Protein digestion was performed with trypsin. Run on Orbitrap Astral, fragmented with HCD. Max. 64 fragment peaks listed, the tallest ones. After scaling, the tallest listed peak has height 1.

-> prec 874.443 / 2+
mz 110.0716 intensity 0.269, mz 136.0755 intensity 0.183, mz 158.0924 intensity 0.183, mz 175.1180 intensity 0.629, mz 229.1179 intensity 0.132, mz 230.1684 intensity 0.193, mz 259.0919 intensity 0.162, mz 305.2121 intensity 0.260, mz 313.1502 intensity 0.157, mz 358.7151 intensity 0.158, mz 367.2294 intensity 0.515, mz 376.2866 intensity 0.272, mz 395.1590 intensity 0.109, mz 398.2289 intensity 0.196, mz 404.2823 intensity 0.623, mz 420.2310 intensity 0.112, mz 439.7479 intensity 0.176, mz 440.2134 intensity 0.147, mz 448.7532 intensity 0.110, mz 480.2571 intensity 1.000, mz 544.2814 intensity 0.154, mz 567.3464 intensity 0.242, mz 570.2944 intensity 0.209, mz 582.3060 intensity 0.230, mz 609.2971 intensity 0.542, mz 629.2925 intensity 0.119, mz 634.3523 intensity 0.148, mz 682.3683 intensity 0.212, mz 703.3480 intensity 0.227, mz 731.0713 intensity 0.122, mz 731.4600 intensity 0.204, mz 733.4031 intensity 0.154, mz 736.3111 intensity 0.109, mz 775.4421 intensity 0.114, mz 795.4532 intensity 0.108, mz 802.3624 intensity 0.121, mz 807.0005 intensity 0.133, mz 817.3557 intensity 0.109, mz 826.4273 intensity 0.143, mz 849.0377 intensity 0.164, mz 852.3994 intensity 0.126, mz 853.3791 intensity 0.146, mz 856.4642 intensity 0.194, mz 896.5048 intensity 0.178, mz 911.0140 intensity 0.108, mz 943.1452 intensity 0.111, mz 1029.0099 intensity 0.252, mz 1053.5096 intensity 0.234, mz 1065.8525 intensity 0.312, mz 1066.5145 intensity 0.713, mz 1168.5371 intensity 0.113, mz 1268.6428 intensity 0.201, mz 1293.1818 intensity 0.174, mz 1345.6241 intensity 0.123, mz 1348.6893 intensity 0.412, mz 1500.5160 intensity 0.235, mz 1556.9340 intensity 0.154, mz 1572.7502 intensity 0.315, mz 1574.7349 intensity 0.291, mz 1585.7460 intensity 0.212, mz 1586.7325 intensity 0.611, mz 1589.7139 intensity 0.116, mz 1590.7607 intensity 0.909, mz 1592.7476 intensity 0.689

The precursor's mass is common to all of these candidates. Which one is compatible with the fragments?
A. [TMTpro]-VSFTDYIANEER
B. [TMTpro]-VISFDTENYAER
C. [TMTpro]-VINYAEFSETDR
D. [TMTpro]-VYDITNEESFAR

Option D. The number of matched b and y ions is 3 for A, 2 for B, 2 for C and 10 for D.

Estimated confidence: 0.99
Annotated peaks: y1 +R 175.1180, y4 +SFA 480.2571, y5 +E 609.2971, y9 1066.5145, b1 +[TMTpro]-V 404.2823, b2 +Y 567.3464, b3 +D 682.3683, b4 +I 795.4532, b5 +T 896.5048, b8 +NEE 1268.6428, y1-NH3 158.0924, a1 376.2866, immonium Y 136.0755, tag ion 305.2121